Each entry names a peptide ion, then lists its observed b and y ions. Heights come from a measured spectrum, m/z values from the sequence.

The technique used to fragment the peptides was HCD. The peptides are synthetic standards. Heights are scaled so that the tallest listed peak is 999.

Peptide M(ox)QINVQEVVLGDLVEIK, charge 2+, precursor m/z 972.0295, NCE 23
260.197 [250] <y2>
276.101 [624] <b2>
389.185 [874] <b3>
389.239 [375] <y3>
488.308 [125] <y4>
503.228 [250] <b4>
601.392 [125] <y5>
602.297 [999] <b5>
730.355 [250] <b6>
773.440 [874] <y7>
859.398 [250] <b7>
886.524 [749] <y8>
958.466 [375] <b8>
985.593 [749] <y9>
1057.535 [375] <b9>
1084.661 [375] <y10>
1170.619 [375] <b10>
1213.704 [375] <y11>
1341.762 [624] <y12>
1440.831 [250] <y13>
1554.874 [500] <y14>

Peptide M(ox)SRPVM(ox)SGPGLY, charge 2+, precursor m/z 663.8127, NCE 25
182.081 [80] <y1>
295.165 [120] <y2>
391.176 [90] <b3>
439.697 [90] <b8++>
449.239 [210] <y4>
488.229 [90] <b4>
506.261 [70] <y5>
516.734 [949] <b10++>
573.276 [999] <b11++>
587.297 [130] <b5>
593.293 [60] <y6>
734.332 [120] <b6>
740.328 [40] <y7>
821.364 [70] <b7>
878.386 [350] <b8>
936.450 [70] <y9>
1032.460 [320] <b10>
1145.544 [60] <b11>

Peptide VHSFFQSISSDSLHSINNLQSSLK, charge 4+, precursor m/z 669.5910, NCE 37
147.113 [500] <y1>
237.135 [999] <b2>
260.197 [269] <y2>
324.167 [461] <b3>
347.229 [269] <y3>
373.685 [128] <b6++>
417.201 [115] <b7++>
434.261 [615] <y4>
471.235 [538] <b4>
562.320 [384] <y5>
618.303 [692] <b5>
620.836 [474] <y11++>
675.404 [179] <y6>
677.378 [77] <y12++>
718.346 [51] <b13++>
720.894 [90] <y13++>
746.362 [320] <b6>
778.407 [102] <y14++>
789.446 [179] <y7>
821.923 [179] <y15++>
833.394 [384] <b7>
865.439 [640] <y16++>
903.489 [371] <y8>
921.981 [38] <y17++>
965.497 [102] <y18++>
1016.573 [269] <y9>
1103.605 [692] <y10>
1240.664 [359] <y11>

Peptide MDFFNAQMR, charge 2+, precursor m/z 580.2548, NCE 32
175.119 [180] <y1>
247.075 [789] <b2>
306.159 [130] <y2>
383.687 [20] <y6++>
394.143 [290] <b3>
434.218 [210] <y3>
457.221 [20] <y7++>
505.255 [410] <y4>
541.212 [20] <b4>
619.298 [999] <y5>
766.366 [789] <y6>
913.435 [609] <y7>
1028.462 [480] <y8>

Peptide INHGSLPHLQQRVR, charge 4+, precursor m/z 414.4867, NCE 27
175.119 [50] <y1>
228.134 [60] <b2>
274.187 [10] <y2>
312.854 [40] <y7+++>
343.706 [60] <y5++>
345.205 [330] <y8+++>
360.195 [30] <b7++>
365.193 [60] <b3>
382.900 [20] <y9+++>
400.248 [400] <y6++>
428.725 [20] <b8++>
430.918 [150] <y11+++>
468.778 [440] <y7++>
476.604 [999] <y12+++>
514.618 [270] <y13+++>
517.304 [739] <y8++>
573.846 [30] <y9++>
617.362 [100] <y10++>
622.331 [70] <b6>
645.873 [480] <y11++>
719.383 [10] <b7>

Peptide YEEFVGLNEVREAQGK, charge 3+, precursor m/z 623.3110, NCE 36
147.113 [140] <y1>
204.134 [460] <y2>
293.113 [999] <b2>
332.193 [80] <y3>
394.225 [50] <y7++>
403.230 [110] <y4>
422.156 [350] <b3>
458.746 [10] <y8++>
515.767 [210] <y9++>
532.273 [50] <y5>
569.224 [20] <b4>
572.309 [170] <y10++>
600.820 [999] <y11++>
650.354 [539] <y12++>
688.374 [220] <y6>
723.889 [220] <y13++>
787.442 [360] <y7>
788.410 [230] <y14++>
852.931 [50] <y15++>
916.485 [260] <y8>
1030.528 [689] <y9>
1143.612 [150] <y10>
1200.633 [849] <y11>
1299.702 [150] <y12>

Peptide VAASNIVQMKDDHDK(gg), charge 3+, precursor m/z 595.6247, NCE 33
131.081 [60] <y1++>
171.113 [999] <b2>
242.150 [130] <b3>
261.156 [360] <y1>
376.183 [260] <y2>
513.242 [290] <y3>
565.748 [120] <y8++>
615.283 [340] <y9++>
628.269 [140] <y4>
671.825 [200] <y10++>
728.846 [230] <y11++>
743.295 [260] <y5>
772.362 [490] <y12++>
807.881 [719] <y13++>
843.399 [619] <y14++>
871.390 [340] <y6>
1002.431 [480] <y7>
1130.490 [450] <y8>
1229.558 [549] <y9>

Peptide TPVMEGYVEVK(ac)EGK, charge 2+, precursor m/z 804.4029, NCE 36
147.113 [100] <y1>
199.108 [839] <b2>
204.134 [380] <y2>
298.176 [889] <b3>
333.177 [330] <y3>
429.217 [260] <b4>
503.282 [999] <y4>
558.259 [90] <b5>
602.351 [519] <y5>
615.281 [70] <b6>
731.393 [400] <y6>
778.344 [90] <b7>
830.462 [280] <y7>
877.412 [60] <b8>
993.525 [110] <y8>
1006.455 [20] <b9>
1050.547 [390] <y9>
1105.523 [20] <b10>
1179.589 [240] <y10>
1275.629 [10] <b11>
1310.630 [300] <y11>
1409.698 [80] <y12>

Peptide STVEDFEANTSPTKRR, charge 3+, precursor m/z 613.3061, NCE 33
175.119 [90] <y1>
189.087 [210] <b2>
288.155 [20] <b3>
417.198 [10] <b4>
480.273 [30] <y8++>
515.791 [170] <y9++>
580.313 [120] <y10++>
653.847 [460] <y11++>
711.360 [579] <y12++>
775.882 [999] <y13++>
825.416 [599] <y14++>
875.940 [20] <y15++>

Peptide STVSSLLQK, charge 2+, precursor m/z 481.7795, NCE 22
147.113 [60] <y1>
189.087 [529] <b2>
275.171 [50] <y2>
288.155 [70] <b3>
375.187 [60] <b4>
387.740 [250] <y7++>
438.263 [90] <y8++>
501.340 [50] <y4>
575.304 [20] <b6>
588.372 [210] <y5>
675.404 [999] <y6>
688.388 [10] <b7>
774.472 [939] <y7>
816.446 [20] <b8>
875.520 [20] <y8>

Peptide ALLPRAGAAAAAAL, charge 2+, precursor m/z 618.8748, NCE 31
132.102 [230] <y1>
185.128 [340] <b2>
203.139 [490] <y2>
274.176 [60] <y3>
298.213 [160] <b3>
345.213 [30] <y4>
375.735 [20] <b8++>
411.253 [250] <b9++>
446.772 [999] <b10++>
470.272 [20] <y11++>
482.290 [859] <b11++>
517.809 [150] <b12++>
551.366 [10] <b5>
553.327 [10] <b13++>
622.404 [20] <b6>
679.425 [10] <b7>
750.462 [70] <b8>
821.499 [230] <b9>
892.536 [559] <b10>
939.537 [250] <y11>
963.573 [609] <b11>
1034.611 [500] <b12>
1052.621 [40] <y12>
1105.648 [140] <b13>

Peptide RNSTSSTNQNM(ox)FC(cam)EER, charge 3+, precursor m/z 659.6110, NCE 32
175.119 [310] <y1>
271.151 [50] <b2>
297.121 [30] <y4++>
304.162 [410] <y2>
358.183 [60] <b3>
370.655 [50] <y5++>
424.696 [30] <b8++>
433.204 [460] <y3>
444.173 [80] <y6++>
459.231 [220] <b4>
488.726 [230] <b9++>
501.194 [40] <y7++>
545.747 [80] <b10++>
546.263 [539] <b5>
565.224 [70] <y8++>
593.235 [879] <y4>
619.265 [180] <b11++>
622.245 [90] <y9++>
633.295 [559] <b6>
734.343 [529] <b7>
740.303 [999] <y5>
848.386 [549] <b8>
887.339 [350] <y6>
976.444 [270] <b9>
1001.382 [430] <y7>
1090.487 [120] <b10>
1129.440 [110] <y8>
1243.483 [50] <y9>